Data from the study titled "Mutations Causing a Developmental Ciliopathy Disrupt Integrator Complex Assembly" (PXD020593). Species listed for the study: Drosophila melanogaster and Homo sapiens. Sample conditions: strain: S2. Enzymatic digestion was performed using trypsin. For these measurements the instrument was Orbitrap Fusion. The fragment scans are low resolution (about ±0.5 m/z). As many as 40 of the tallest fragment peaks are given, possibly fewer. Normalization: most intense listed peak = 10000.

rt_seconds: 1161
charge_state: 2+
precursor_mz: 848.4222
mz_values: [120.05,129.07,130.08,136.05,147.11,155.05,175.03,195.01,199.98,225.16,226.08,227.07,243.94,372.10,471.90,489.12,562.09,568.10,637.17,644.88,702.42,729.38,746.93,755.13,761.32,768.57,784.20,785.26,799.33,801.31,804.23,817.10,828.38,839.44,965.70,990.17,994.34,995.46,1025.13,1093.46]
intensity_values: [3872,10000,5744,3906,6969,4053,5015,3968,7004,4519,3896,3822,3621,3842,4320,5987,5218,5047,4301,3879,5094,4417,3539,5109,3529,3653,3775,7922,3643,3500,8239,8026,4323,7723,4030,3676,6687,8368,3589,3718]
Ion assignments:
129.07: b2
136.05: imm. Y
147.11: y1
199.98: b3
489.12: b6
637.17: y5
702.42: b8
839.44: precursor-H2O++
994.34: y8
1093.46: y9
First choice: AGAASMNVTQQVEYVK
Assignment confidence: probable, 90%
Elemental formula: C72H118N20O25S; Calculated monoisotopic mass: 1694.8298 Da; Mass error: +0.0 ppm; Share of listed intensity explained: 30%; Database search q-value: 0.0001; Taxon: Drosophila melanogaster